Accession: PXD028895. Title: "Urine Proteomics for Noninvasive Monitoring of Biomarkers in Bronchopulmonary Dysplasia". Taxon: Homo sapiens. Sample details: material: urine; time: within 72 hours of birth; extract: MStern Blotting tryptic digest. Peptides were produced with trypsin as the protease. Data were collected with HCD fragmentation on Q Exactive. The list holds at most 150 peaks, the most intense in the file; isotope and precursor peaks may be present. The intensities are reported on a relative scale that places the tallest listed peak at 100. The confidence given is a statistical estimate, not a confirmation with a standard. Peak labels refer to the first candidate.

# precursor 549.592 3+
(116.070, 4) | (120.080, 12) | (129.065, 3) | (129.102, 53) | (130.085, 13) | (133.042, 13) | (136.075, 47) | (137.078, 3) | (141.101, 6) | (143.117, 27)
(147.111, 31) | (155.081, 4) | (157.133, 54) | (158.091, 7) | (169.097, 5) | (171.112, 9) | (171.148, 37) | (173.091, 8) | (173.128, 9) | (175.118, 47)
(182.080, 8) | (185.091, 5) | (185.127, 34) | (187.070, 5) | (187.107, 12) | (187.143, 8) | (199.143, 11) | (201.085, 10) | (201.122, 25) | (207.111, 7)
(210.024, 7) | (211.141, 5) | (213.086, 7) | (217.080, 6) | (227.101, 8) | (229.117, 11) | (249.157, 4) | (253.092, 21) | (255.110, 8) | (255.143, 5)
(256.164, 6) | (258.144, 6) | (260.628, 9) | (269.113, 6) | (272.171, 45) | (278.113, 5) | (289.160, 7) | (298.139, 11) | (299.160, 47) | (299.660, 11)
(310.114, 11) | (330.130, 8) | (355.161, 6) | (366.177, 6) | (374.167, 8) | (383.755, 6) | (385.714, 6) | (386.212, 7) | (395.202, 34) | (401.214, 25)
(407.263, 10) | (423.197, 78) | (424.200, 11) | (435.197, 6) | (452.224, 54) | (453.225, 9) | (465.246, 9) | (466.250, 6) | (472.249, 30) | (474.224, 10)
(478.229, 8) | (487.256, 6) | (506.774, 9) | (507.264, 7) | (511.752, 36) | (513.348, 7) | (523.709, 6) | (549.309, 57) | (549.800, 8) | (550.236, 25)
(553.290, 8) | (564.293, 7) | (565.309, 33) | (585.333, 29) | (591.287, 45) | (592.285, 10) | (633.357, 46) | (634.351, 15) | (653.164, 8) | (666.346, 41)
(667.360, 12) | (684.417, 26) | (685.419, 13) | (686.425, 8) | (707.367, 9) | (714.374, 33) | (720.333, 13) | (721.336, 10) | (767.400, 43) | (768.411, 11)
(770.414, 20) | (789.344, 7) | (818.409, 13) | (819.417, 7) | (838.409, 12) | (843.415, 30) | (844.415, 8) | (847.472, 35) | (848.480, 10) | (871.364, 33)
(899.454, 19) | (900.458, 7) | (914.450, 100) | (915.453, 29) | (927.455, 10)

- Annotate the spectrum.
  423.197 b4; 452.224 y3; 136.075 immonium Y; 175.118 y1; 591.287 b6; 767.400 y6; 666.346 y5; 395.202 a4; 565.309 y4; 253.092 b2; 133.042 immonium C(cam); 720.333 b7; 310.114 b3; 424.200 b4 iso1; 768.411 y6 iso1; 298.139 int PAE; 721.336 b7 iso1; 260.628 b5^2; 453.225 y3 iso1; 158.091 y1-NH3; 289.160 y2; 435.197 y3-NH3; 137.078 immonium Y iso1

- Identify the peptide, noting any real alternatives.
  HDGIPAEC(+57.02)TTIYNR [99%]
Probable co-eluting peptide: AIAEELAPER, charge 2, m/z 549.79; its peaks: 185.127 b2; 256.164 b3; 401.214 y3; 472.249 y4; 585.333 y5; 714.374 y6; 843.415 y7; 914.450 y8